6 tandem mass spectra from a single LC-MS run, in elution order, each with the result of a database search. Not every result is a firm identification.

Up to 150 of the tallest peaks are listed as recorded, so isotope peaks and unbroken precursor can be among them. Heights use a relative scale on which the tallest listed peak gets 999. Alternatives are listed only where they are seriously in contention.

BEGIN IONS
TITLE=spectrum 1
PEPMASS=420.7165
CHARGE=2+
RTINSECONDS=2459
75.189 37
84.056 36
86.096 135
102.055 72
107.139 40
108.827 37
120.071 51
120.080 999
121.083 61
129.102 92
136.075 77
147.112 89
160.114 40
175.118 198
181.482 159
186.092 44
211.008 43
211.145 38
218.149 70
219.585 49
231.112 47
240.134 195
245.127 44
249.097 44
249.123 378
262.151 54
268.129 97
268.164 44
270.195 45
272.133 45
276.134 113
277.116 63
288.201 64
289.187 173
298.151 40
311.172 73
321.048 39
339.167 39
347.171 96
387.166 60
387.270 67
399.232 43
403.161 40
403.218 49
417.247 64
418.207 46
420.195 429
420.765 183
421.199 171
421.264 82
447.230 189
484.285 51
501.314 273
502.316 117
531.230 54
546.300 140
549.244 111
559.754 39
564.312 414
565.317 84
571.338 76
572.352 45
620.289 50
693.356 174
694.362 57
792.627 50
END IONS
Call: FEFQAAK
P(correct): 0.99
Peaks accounted for: 147.112: y1+, 218.149: y2+, 289.187: y3+, 417.247: y4+, 564.312: y5+, 693.356: y6+, 277.116: b2+, 129.102: y1-H2O+, 399.232: y4-H2O+, 249.123: a2+, 276.134: internal-FQ, 347.171: internal-FQA, 418.207: internal-FQAA, 102.055: Imm-E, 120.080: Imm-F, 121.083: Imm-F isotope, 565.317: y5+ isotope, 694.362: y6+ isotope

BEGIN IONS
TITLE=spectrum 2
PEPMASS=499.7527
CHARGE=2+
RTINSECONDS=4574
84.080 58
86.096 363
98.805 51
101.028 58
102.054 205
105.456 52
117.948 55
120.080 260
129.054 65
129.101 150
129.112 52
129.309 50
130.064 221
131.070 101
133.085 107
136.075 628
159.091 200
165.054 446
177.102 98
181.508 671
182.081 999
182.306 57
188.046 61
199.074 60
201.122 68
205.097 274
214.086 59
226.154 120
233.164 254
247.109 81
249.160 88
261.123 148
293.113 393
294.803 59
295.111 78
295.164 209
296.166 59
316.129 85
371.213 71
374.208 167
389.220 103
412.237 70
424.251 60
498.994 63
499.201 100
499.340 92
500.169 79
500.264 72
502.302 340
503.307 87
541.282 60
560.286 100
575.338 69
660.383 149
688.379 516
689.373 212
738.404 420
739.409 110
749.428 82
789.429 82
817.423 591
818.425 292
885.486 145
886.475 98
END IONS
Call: KPYIWEY
P(correct): 0.95
Peaks accounted for: 182.081: y1+, 226.154: b2+, 389.220: b3+, 502.302: b4+, 688.379: b5+, 817.423: b6+, 293.113: y2-H2O+, 660.383: a5+, 789.429: a6+, 261.123: internal-PY, 316.129: internal-WE, 374.208: internal-PYI, 560.286: internal-PYIW, 84.080: Imm-K-NH3, 86.096: Imm-L/I, 102.054: Imm-E, 136.075: Imm-Y, 159.091: Imm-W, 503.307: b4+ isotope, 818.425: b6+ isotope

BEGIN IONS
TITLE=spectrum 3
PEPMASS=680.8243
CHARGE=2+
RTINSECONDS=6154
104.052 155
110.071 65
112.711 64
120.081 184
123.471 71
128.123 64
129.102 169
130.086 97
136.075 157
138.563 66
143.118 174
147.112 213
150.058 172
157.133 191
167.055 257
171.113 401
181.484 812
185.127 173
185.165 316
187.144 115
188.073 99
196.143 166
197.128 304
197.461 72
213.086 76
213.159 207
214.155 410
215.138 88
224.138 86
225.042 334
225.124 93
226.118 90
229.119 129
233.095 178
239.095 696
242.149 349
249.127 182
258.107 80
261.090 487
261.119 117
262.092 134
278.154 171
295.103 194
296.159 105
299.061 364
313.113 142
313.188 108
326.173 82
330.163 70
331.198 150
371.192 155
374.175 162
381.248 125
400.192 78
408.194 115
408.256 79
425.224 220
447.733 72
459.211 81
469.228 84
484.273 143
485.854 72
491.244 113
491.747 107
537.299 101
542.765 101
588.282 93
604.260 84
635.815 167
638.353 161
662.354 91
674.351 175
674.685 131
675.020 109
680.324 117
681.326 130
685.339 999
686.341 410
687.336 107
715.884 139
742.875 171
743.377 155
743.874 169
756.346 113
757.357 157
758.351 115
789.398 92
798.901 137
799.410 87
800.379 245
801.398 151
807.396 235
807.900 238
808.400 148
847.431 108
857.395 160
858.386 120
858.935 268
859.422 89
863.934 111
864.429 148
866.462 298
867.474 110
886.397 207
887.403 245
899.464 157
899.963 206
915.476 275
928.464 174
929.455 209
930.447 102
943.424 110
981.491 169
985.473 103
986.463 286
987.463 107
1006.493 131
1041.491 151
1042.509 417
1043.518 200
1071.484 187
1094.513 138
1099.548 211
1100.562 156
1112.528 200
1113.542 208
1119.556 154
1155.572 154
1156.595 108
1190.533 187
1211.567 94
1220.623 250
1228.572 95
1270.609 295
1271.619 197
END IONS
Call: VAAC[Carbamidomethyl]ELLHSMVM
P(correct): 0.60
Peaks accounted for: 150.058: y1+, 249.127: y2+, 604.260: y5+, 1190.533: y10+, 171.113: b2+, 242.149: b3+, 447.733: b8++, 491.244: b9++, 1112.528: b10+, 224.138: b3-H2O+, 1094.513: b10-H2O+, 143.118: a2+, 214.155: a3+, 104.052: Imm-M, 110.071: Imm-H, 491.747: b9++ isotope

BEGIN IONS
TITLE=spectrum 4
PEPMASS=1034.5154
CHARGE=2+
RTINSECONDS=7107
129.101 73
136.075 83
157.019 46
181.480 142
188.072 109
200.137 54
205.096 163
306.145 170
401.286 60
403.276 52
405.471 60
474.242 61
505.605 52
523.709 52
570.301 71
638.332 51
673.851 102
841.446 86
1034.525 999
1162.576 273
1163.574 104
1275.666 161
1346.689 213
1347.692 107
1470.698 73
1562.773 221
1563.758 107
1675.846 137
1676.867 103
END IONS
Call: KILGQEGDASYLASEISTW
P(correct): 0.90
Peaks accounted for: 205.096: y1+, 306.145: y2+, 841.446: b8+, 1162.576: b11+, 1275.666: b12+, 638.332: b12++, 1346.689: b13+, 673.851: b13++, 1562.773: b15+, 1675.846: b16+, 136.075: Imm-Y, 1163.574: b11+ isotope, 1347.692: b13+ isotope

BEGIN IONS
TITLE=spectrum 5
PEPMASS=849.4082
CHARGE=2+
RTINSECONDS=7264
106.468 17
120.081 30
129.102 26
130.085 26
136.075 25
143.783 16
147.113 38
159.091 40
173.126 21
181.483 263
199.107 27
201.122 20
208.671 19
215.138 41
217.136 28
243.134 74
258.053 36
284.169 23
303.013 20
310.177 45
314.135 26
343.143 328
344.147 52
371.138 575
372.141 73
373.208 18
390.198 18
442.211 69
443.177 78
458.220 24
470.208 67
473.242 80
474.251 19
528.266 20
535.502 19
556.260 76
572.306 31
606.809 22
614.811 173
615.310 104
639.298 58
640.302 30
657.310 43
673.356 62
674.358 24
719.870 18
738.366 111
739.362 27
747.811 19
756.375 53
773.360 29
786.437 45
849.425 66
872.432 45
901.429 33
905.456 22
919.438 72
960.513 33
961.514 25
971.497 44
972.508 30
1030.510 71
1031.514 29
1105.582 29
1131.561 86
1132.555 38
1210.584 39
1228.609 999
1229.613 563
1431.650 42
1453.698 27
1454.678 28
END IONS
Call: C[Carbamidomethyl]N[Ammonia-loss]LVPTDEITVYYK
P(correct): 0.75
Peaks accounted for: 147.113: y1+, 310.177: y2+, 473.242: y3+, 572.306: y4+, 673.356: y5+, 786.437: y6+, 1030.510: y8+, 1131.561: y9+, 1228.609: y10+, 614.811: y10++, 258.053: b2+, 371.138: b3+, 470.208: b4+, 129.102: y1-H2O+, 130.085: y1-NH3+, 1210.584: y10-H2O+, 343.143: a3+, 442.211: a4+, 199.107: internal-PT, 201.122: internal-TV, 215.138: internal-IT, 243.134: internal-EI, 314.135: internal-PTD, 443.177: internal-PTDE, 556.260: internal-PTDEI, 657.310: internal-PTDEIT, 136.075: Imm-Y, 344.147: a3+ isotope, 372.141: b3+ isotope, 615.310: y10++ isotope, 674.358: y5+ isotope, 1031.514: y8+ isotope, 1132.555: y9+ isotope, 1229.613: y10+ isotope

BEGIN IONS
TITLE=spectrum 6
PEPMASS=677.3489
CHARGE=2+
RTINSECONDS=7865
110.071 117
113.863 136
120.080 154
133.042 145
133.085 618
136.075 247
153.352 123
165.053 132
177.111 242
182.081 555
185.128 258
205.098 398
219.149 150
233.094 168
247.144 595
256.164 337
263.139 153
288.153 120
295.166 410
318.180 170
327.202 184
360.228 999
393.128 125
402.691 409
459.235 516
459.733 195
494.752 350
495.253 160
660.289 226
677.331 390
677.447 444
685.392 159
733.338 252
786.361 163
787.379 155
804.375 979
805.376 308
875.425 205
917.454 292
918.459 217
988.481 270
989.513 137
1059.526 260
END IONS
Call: TMC[Carbamidomethyl]LQVAIAALY
P(correct): 0.99
Peaks accounted for: 182.081: y1+, 295.166: y2+, 233.094: b2+, 393.128: b3+, 733.338: b6+, 804.375: b7+, 917.454: b8+, 988.481: b9+, 1059.526: b10+, 786.361: b7-H2O+, 205.098: a2+, 256.164: internal-AIA, 327.202: internal-AIAA, 133.042: Imm-C(cam), 136.075: Imm-Y, 805.376: b7+ isotope, 918.459: b8+ isotope

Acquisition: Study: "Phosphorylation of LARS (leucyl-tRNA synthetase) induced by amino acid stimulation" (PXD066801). The biological source of the sample is Homo sapiens. The study asks which post-translational modifications leucyl-tRNA synthetase (LARS) acquires when cells are stimulated with amino acids, linked to its lysosomal, mTORC1-activating role. FLAG-tagged LARS expressed in HEK293T cells was affinity-purified after 24 h amino acid starvation or after 1 h amino acid restimulation, and the LARS gel band was analysed for phosphorylation. Conditions of this sample: strain: HEK293T; material: cells; genotype: overexpression of FLAG-tagged LARS; extract: anti-FLAG affinity purification, in-gel digest of LARS band. The digesting enzyme was trypsin. Instrument used: Orbitrap Eclipse.